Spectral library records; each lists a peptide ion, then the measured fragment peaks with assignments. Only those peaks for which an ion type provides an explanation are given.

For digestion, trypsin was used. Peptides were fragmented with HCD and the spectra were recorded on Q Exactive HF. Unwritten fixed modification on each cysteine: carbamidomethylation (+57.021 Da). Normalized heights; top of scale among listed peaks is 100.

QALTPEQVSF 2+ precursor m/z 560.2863
84.045|22 [Imm-E-H2O]
86.097|100 [Imm-L/I]
101.071|35 [a1]
102.055|13 [Imm-E]
120.080|60 [Imm-F]
159.112|7 [int. VS-CO]
166.086|90 [y1]
172.107|6 [a2]
182.092|6 [b2-H2O]
183.076|3 [b2-NH3]
187.107|20 [int. VS]
187.144|6 [int. LT-CO]
197.128|4 [int. LT-H2O]
199.107|8 [int. TP]
200.102|9 [b2]
200.139|6 [int. QV-CO]
215.138|13 [int. LT]
227.101|23 [int. PE]
228.133|8 [int. QV]
235.106|10 [y2-H2O]
240.096|3 [int. EQ-H2O]
253.117|64 [y2]
258.107|5 [int. EQ]
295.176|6 [b3-H2O]
296.157|7 [b3-NH3]
297.156|5 [int. QVS-H2O]
313.185|11 [b3]
315.163|3 [int. QVS]
328.151|4 [int. TPE]
337.150|4 [int. PEQ-H2O]
355.160|56 [int. PEQ]
396.223|15 [b4-H2O]
397.205|15 [b4-NH3]
414.232|23 [b4]
454.228|10 [int. PEQV]
456.207|7 [int. TPEQ]
511.283|4 [b5]
541.258|4 [int. PEQVS]
622.318|8 [b6-H2O]
640.331|10 [b6]
750.374|14 [b7-H2O]
768.385|10 [b7]
849.445|3 [b8-H2O]
Probability: 0.99

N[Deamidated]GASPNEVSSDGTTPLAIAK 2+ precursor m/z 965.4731
147.113|10 [y1]
173.055|8 [b2]
200.138|5 [y2-H2O]
216.097|6 [a3]
218.149|32 [y2]
226.081|5 [b3-H2O]
244.092|19 [b3]
282.180|18 [int. PLA]
303.127|6 [a4]
313.112|11 [b4-H2O]
313.149|5 [int. GASP]
325.148|5 [int. NEV-H2O]
331.123|7 [b4]
331.233|17 [y3]
341.145|65 [int. PNE]
343.161|7 [int. NEV]
395.265|9 [int. PLAI]
402.270|18 [y4]
410.167|4 [b5-H2O]
428.178|18 [b5]
440.214|27 [int. PNEV]
466.298|7 [int. PLAIA]
525.190|5 [b6-NH3]
527.245|12 [int. PNEVS]
612.407|65 [y6]
653.251|7 [b7-H2O]
654.237|9 [b7-NH3]
671.266|12 [b7]
713.458|13 [y7]
752.315|4 [b8-H2O]
770.328|10 [b8]
791.907|5 [y16-NH3(2+)]
800.411|16 [y16(2+)]
871.523|31 [y9]
986.547|17 [y10]
1073.577|28 [y11]
1142.590|7 [y12-H2O]
1160.613|100 [y12]
1259.682|34 [y13]
1388.726|16 [y14]
1502.750|8 [y15]
1599.811|13 [y16]
Probability: 0.98